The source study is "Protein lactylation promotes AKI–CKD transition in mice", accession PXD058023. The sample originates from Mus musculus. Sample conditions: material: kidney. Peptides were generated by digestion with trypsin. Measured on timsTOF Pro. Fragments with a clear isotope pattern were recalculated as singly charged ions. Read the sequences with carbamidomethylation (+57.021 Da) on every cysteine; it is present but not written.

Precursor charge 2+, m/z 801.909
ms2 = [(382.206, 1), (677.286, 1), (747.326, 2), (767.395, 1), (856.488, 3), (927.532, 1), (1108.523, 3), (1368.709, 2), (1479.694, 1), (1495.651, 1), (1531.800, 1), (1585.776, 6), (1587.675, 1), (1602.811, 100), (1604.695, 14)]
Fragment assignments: 747.33 [y_7], 1108.52 [y_9 +FK(+86.04)], 1531.80 [y_13], 382.21 [b_4], 856.49 [b_7 +IFK(+86.04)], 927.53 [b_8 +A], 1602.81 [precursor]
Assignment: APVNIFK(+86.04)AGADEER
Reliability: 40%
Observed mass: 1601.803 Da